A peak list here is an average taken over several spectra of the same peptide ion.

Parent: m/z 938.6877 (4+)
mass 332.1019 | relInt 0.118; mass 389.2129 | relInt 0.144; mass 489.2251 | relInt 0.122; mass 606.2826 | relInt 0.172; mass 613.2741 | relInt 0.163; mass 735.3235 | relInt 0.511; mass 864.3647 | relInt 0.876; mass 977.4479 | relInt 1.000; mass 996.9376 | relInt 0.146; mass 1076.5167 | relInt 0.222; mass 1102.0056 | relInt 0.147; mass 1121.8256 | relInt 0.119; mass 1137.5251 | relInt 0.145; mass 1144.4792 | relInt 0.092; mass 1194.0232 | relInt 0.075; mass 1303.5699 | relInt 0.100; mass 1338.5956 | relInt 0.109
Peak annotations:
606.2826,y5
735.3235,y6
864.3647,y7
977.4479,y8
489.2251,y8(2+)
1076.5167,y9
1303.5699,y23(2+)
1121.8256,y30(3+)
389.2129,b4
996.9376,b18(2+)
1102.0056,b20(2+)
1137.5251,b21(2+)
1338.5956,b25(2+)
332.1019,int TDD
613.2741,int PLATDD
Proposed peptide: GIAFPTC(+57.02)VSVNDTVC(+57.02)HFSPLATDDAVLEENDMVK [0.90]
Mods: carbamidomethylation on C7 and carbamidomethylation on C15; Intensity explained: 96%; Backbone bonds with an ion: 10 of 33

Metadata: The sample analysed here came from Zea mays. Method used for fragmentation: CID.